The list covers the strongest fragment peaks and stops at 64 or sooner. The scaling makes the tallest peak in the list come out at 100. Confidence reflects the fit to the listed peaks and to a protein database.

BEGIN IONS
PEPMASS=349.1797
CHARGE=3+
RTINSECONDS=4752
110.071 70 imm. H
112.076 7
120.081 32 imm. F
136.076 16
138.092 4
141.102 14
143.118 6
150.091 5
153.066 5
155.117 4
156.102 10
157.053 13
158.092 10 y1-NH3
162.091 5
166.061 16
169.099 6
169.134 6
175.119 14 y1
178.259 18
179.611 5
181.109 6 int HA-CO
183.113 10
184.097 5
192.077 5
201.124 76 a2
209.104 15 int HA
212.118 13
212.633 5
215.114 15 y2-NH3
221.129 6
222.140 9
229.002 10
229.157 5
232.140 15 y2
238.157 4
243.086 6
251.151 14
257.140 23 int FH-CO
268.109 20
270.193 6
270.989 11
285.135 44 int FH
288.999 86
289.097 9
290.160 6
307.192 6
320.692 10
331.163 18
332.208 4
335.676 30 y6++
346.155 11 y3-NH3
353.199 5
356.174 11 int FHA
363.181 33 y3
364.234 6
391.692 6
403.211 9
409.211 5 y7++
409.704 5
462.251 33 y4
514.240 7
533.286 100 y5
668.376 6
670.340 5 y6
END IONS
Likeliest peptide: DLFHAVMGR 0.99
Modified residues: none | Calculated mass: 1044.5175 Da | Mass error: -0.2 ppm | Bonds covered: 7 of 8 | Species: Homo sapiens | Measured neutral mass: 1044.517 Da | Residues whose order the peaks leave open: D1-L2

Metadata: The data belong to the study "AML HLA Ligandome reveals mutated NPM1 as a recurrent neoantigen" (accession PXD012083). Organism of origin: Homo sapiens. The spectra come from peptides that were not subjected to protease digestion. Peptides were fragmented with HCD.